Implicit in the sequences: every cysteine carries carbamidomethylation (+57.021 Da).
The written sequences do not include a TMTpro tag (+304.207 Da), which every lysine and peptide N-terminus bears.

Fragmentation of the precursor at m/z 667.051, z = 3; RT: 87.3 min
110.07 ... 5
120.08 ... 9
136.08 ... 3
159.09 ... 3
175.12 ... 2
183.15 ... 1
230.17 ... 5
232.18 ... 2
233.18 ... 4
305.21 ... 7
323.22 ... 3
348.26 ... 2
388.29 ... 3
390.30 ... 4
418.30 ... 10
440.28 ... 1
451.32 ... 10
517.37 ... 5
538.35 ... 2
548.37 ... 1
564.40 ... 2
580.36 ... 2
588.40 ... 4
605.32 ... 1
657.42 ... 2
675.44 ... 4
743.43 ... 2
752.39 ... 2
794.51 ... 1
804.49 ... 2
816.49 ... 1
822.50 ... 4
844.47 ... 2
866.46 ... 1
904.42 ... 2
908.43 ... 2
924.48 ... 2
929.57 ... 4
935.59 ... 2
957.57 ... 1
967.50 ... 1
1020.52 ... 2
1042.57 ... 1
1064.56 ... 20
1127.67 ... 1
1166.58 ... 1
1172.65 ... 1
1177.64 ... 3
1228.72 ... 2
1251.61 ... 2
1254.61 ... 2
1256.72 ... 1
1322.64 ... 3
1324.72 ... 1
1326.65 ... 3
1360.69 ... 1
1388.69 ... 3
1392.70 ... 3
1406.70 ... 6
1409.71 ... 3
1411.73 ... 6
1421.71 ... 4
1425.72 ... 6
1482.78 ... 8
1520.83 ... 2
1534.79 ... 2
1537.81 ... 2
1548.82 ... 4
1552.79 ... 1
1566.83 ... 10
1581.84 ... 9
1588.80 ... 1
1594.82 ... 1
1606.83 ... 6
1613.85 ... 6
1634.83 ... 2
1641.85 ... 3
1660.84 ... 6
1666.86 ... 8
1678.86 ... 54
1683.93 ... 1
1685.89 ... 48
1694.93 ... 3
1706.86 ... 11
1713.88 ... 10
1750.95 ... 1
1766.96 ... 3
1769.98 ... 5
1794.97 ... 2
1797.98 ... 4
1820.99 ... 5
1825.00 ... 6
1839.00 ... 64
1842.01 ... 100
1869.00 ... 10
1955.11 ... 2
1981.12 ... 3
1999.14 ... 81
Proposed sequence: no confident match
Measured neutral mass: 1998.131 Da

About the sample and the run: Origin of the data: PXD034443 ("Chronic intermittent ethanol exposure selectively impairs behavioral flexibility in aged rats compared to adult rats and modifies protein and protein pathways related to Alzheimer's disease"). Origin (species): Rattus norvegicus. Recorded for this sample: material: hippocampus; time: aged (70 weeks old at start); tmt mix: ethanol gavage and water gavage rats; fraction: 20. Cleavage enzyme: trypsin. MS/MS acquired on Q Exactive HF.